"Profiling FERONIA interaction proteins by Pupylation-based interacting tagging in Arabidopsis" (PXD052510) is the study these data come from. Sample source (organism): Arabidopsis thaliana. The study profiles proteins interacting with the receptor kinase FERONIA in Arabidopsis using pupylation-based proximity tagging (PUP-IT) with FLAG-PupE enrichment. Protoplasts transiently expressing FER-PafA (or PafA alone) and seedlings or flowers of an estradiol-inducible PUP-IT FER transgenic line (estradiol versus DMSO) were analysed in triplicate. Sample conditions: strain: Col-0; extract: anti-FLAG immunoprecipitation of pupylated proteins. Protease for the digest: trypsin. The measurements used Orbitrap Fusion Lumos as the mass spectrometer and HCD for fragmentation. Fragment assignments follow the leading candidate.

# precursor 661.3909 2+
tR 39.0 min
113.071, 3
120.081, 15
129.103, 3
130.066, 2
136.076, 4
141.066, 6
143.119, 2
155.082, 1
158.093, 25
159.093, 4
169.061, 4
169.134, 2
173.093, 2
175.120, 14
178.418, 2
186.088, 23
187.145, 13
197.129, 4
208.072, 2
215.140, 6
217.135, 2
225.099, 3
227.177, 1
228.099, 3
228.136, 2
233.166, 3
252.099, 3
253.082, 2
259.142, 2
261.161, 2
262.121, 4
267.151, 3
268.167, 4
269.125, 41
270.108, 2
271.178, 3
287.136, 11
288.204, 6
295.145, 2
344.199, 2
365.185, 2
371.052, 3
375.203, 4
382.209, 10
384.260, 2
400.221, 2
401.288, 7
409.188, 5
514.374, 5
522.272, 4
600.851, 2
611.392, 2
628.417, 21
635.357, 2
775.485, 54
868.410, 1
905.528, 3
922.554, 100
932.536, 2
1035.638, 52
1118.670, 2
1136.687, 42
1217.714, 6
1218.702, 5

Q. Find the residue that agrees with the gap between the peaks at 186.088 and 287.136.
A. It works out to 101.048, which fits threonine (T) (residue mass 101.048).

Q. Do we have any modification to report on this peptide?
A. No.

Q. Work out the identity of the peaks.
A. y1 +R = 175.120 | y2 +L = 288.204 | y3 +L = 401.288 | y4 +I = 514.374 | y5 +N = 628.417 | y6 +F = 775.485 | y7 +F = 922.554 | y8 +L = 1035.638 | y9 +T = 1136.687 | b2 +NA = 186.088 | b3 +T = 287.136 | b4 +L = 400.221 | y2-NH3 = 271.178 | y3-NH3 = 384.260 | y5-NH3 = 611.392 | y7-NH3 = 905.528 | y9-H2O = 1118.670 | b2-NH3 = 169.061 | b3-H2O = 269.125 | b3-NH3 = 270.108 | b4-H2O = 382.209 | a2 = 158.093 | a3 = 259.142 | internal-AT-H2O = 155.082 | internal-AT = 173.093 | internal-TL-CO = 187.145 | internal-TL-H2O = 197.129 | internal-TL = 215.140 | internal-IL = 227.177 | internal-NI = 228.136 | internal-LF-CO = 233.166 | internal-LF = 261.161 | internal-FN = 262.121 | internal-FF-CO = 267.151 | internal-FF = 295.145 | internal-FNI = 375.203 | internal-FFN = 409.188 | internal-LFFN = 522.272 | imm(F) = 120.081

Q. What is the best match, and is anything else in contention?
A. NATLFFNILLR (high)

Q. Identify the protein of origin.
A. DNA-directed RNA polymerase II subunit RPB1 (NRPB1, P18616), residues 1033 to 1043; the same sequence is also encoded elsewhere (other genes: 1).

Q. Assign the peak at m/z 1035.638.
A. The ion at m/z 1035.638 is y8, corresponding to the last 8 residues (LFFNILLR), charge 1+.

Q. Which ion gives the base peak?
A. It is y7 at m/z 922.554: the last 7 residues (FFNILLR), charge 1+.